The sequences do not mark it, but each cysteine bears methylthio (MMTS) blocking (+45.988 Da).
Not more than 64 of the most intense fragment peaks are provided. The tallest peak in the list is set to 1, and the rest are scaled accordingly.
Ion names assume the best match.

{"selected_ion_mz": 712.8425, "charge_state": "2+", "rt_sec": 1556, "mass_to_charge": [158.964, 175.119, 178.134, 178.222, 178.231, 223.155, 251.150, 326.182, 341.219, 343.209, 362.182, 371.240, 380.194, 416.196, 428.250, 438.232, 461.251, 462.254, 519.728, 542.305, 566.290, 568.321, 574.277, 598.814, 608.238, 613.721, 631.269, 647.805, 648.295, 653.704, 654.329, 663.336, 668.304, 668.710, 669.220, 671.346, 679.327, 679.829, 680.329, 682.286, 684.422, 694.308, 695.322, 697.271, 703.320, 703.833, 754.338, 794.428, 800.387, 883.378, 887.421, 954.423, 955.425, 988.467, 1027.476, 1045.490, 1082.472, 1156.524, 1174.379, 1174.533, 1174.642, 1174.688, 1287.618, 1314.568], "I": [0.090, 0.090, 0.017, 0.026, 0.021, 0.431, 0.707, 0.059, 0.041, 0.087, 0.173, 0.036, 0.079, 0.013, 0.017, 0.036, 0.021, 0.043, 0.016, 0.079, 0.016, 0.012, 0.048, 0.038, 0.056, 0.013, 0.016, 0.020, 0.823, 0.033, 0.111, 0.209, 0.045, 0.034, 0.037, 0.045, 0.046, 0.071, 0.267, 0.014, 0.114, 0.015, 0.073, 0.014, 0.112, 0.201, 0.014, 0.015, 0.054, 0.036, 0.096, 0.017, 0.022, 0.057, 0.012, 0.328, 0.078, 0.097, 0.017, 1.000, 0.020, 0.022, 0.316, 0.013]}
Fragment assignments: 175.119 [y1], 343.209 [y3], 542.305 [y5], 671.346 [y6], 800.387 [y7], 887.421 [y8], 988.467 [y9], 1045.490 [y10], 1174.533 [y11], 1287.618 [y12], 251.150 [b2], 380.194 [b3], 754.338 [b7], 883.378 [b8], 954.423 [b9], 1082.472 [b10], 326.182 [y3-NH3], 1027.476 [y10-H2O], 1156.524 [y11-H2O], 362.182 [b3-H2O], 223.155 [a2], 703.833 [prec-H2O(2+)]
Proposed peptide: HLEGTSEEAQPAR
Confidence in the match: firm, 99%
Close rivals: none in contention
Mods: none; Calculated monoisotopic mass: 1423.6692 Da; Error: +0.9 ppm; Intensity explained: 60%; Protein: E3 ubiquitin-protein ligase Topors (Topors, Q80Z37); Position in protein: 801-813; Precursor neutral mass: 1423.670 Da

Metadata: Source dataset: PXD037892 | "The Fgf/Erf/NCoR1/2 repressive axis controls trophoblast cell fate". Species of origin: Mus musculus. Protease for the digest: trypsin. Fragmented by HCD.